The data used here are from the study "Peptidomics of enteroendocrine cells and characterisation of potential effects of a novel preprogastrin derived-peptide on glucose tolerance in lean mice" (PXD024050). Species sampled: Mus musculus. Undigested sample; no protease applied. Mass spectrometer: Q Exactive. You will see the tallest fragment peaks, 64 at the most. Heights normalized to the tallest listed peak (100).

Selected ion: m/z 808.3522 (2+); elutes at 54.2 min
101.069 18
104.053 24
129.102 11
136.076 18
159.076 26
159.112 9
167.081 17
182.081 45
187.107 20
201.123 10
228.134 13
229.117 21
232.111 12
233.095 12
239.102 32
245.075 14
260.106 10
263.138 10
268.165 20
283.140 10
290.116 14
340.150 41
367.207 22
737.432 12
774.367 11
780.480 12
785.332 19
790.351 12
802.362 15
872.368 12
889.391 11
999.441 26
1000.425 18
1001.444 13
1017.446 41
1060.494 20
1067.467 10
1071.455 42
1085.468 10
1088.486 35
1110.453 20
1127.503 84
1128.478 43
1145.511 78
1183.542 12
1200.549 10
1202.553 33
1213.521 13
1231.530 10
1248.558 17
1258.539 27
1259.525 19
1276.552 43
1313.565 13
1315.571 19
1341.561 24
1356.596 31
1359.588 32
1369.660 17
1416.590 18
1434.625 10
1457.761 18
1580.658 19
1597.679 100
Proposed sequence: QMGSNRGASQAGMTGY
Confidence in the match: secure
Precursor error: +1.2 ppm
Cleavages seen: 9 of 15
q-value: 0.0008
Taxon: Mus musculus
Precursor neutral mass: 1614.690 Da
Residues the ladder does not order: Q1-M2, G3-A8
Assigned peaks:
Imm-M 104.05
Imm-Y 136.08
AS internal 159.08
y1+ 182.08
a2+ 232.11
MT internal 233.10
y2+ 239.10
b2+ 260.11
GMT internal 290.12
y3+ 340.15
a8+ 774.37
b8-NH3+ 785.33
b8+ 802.36
b9-NH3+ 872.37
b9+ 889.39
b10-H2O+ 999.44
b10-NH3+ 1000.43
b10+ 1017.45
a11+ 1060.49
b11-NH3+ 1071.46
b11+ 1088.49
b12-H2O+ 1127.50
b12-NH3+ 1128.48
b12+ 1145.51
a13+ 1248.56
b13-H2O+ 1258.54
b13-NH3+ 1259.53
b13+ 1276.55
y14+ 1356.60
b14-H2O+ 1359.59
b15+ 1434.63